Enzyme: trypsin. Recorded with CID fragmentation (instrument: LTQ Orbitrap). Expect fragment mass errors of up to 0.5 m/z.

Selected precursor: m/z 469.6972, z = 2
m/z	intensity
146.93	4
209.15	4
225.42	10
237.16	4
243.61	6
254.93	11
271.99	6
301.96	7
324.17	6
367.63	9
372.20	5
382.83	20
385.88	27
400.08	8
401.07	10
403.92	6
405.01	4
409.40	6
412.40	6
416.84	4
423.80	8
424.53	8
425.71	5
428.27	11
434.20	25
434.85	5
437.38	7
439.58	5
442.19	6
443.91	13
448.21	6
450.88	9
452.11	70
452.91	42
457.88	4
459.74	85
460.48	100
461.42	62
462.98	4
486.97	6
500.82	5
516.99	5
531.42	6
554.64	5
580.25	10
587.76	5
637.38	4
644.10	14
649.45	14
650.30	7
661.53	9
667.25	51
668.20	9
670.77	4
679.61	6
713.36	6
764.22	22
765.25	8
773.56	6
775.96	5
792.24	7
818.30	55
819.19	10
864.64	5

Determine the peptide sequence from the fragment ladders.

Precursor m/z 469.6972, charge 2+, neutral mass 937.380 Da.

y series, C-terminal end first, starting from the mass of water plus a proton (19.018):
y(n) 452.11: +433.09 = unidentified residues
y(n) 580.25: +128.14 = K/Q
y(n) 667.25: +87.00 = S
y(n) 764.22: +96.97 = P
Step from the final y ion to the whole peptide (MH+): 174.17 = C(+71.04)

b series, N-terminal end first, starting from the mass of a proton (1.007):
b2 271.99: +270.98 = a gap that could be C(+71.04) + P, or D + R
b(n) 792.24: +520.25 = unidentified residues
Last b -> MH+ - H2O (whole peptide): 128.14 = K/Q

Joining the ladders at b 792.24 and y 452.11: 304.96 = a gap that could be C(+71.04) + M

These singly charged ions give only part of the sequence: C[+71.0371]PS(K/Q)[gap 304.96](K/Q).

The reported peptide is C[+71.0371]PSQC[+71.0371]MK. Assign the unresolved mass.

304.96: C[+71.0371]M, 305.087 by calculation
Peptide mass: 937.382 Da (calculated).

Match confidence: 99%
Peak identities:
prec-H2O++: 460.48
y3+: 452.11
y5+: 667.25
y3-H2O+: 434.20
y6+: 764.22
y6++: 382.83
b5-NH3+: 644.10
y4+: 580.25
y5+ iso1: 668.20
y6+ iso1: 765.25
b6+: 792.24
b2+: 271.99